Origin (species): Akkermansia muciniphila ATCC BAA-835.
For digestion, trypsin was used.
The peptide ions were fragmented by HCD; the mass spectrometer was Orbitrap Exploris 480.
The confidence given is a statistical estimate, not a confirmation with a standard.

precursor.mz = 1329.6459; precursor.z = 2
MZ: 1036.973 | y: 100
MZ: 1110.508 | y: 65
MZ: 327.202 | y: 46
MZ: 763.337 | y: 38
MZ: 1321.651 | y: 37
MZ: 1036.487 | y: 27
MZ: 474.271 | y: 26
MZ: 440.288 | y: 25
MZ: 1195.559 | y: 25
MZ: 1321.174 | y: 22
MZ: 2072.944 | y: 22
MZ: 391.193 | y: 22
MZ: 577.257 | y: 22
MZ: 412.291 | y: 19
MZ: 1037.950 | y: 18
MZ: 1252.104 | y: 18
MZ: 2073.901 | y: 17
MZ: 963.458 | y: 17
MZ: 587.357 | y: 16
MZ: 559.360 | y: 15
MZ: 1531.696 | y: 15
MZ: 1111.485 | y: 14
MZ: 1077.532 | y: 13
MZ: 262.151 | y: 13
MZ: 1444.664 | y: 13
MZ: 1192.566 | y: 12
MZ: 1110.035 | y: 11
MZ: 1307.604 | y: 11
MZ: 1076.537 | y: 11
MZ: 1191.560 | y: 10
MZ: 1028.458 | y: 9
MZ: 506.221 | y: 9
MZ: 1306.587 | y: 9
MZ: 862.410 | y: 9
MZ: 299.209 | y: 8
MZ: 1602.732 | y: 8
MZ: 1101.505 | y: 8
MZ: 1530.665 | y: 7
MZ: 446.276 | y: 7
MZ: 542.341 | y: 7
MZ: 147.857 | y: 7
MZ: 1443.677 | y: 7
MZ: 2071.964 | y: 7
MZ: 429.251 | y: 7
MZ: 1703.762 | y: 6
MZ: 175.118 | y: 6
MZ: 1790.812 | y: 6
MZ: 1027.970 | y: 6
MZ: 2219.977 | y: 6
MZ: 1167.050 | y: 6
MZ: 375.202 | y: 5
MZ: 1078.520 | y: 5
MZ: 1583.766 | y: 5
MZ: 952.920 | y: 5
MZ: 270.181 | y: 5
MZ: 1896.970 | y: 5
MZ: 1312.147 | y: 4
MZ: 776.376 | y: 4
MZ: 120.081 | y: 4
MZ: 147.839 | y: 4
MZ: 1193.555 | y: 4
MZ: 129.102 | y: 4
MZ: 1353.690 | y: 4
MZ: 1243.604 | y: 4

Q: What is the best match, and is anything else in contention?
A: GVIGIFPANSTASHDDITVWADESR (confidence 0.99)

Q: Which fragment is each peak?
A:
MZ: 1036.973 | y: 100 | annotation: ?
MZ: 1110.508 | y: 65 | annotation: ?
MZ: 327.202 | y: 46 | annotation: b4
MZ: 763.337 | y: 38 | annotation: y6
MZ: 1321.651 | y: 37 | annotation: ?
MZ: 1036.487 | y: 27 | annotation: y19++
MZ: 474.271 | y: 26 | annotation: ?
MZ: 440.288 | y: 25 | annotation: b5
MZ: 1195.559 | y: 25 | annotation: ?
MZ: 1321.174 | y: 22 | annotation: ?
MZ: 2072.944 | y: 22 | annotation: ?
MZ: 391.193 | y: 22 | annotation: y3
MZ: 577.257 | y: 22 | annotation: y5
MZ: 412.291 | y: 19 | annotation: a5
MZ: 1037.950 | y: 18 | annotation: ?
MZ: 1252.104 | y: 18 | annotation: ?
MZ: 2073.901 | y: 17 | annotation: ?
MZ: 963.458 | y: 17 | annotation: y8
MZ: 587.357 | y: 16 | annotation: b6
MZ: 559.360 | y: 15 | annotation: a6
MZ: 1531.696 | y: 15 | annotation: ?
MZ: 1111.485 | y: 14 | annotation: ?
MZ: 1077.532 | y: 13 | annotation: y9 isotope
MZ: 262.151 | y: 13 | annotation: y2
MZ: 1444.664 | y: 13 | annotation: ?
MZ: 1192.566 | y: 12 | annotation: y10 isotope
MZ: 1110.035 | y: 11 | annotation: ?
MZ: 1307.604 | y: 11 | annotation: ?
MZ: 1076.537 | y: 11 | annotation: y9
MZ: 1191.560 | y: 10 | annotation: y10
MZ: 1028.458 | y: 9 | annotation: ?
MZ: 506.221 | y: 9 | annotation: y4
MZ: 1306.587 | y: 9 | annotation: y11
MZ: 862.410 | y: 9 | annotation: y7
MZ: 299.209 | y: 8 | annotation: a4
MZ: 1602.732 | y: 8 | annotation: ?
MZ: 1101.505 | y: 8 | annotation: y20-NH3++
MZ: 1530.665 | y: 7 | annotation: y13
MZ: 446.276 | y: 7 | annotation: ?
MZ: 542.341 | y: 7 | annotation: ?
MZ: 147.857 | y: 7 | annotation: ?
MZ: 1443.677 | y: 7 | annotation: ?
MZ: 2071.964 | y: 7 | annotation: y19
MZ: 429.251 | y: 7 | annotation: int. IFPA
MZ: 1703.762 | y: 6 | annotation: ?
MZ: 175.118 | y: 6 | annotation: y1
MZ: 1790.812 | y: 6 | annotation: ?
MZ: 1027.970 | y: 6 | annotation: y19-NH3++
MZ: 2219.977 | y: 6 | annotation: ?
MZ: 1167.050 | y: 6 | annotation: ?
MZ: 375.202 | y: 5 | annotation: ?
MZ: 1078.520 | y: 5 | annotation: ?
MZ: 1583.766 | y: 5 | annotation: ?
MZ: 952.920 | y: 5 | annotation: ?
MZ: 270.181 | y: 5 | annotation: b3
MZ: 1896.970 | y: 5 | annotation: ?
MZ: 1312.147 | y: 4 | annotation: ?
MZ: 776.376 | y: 4 | annotation: ?
MZ: 120.081 | y: 4 | annotation: immonium F
MZ: 147.839 | y: 4 | annotation: ?
MZ: 1193.555 | y: 4 | annotation: ?
MZ: 129.102 | y: 4 | annotation: a2
MZ: 1353.690 | y: 4 | annotation: ?
MZ: 1243.604 | y: 4 | annotation: ?

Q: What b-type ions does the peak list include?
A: b3, b4, b5 and b6.

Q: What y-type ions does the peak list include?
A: y1, y2, y3, y4, y5, y6, y7, y8, y9, y10, y11, y13 and y19.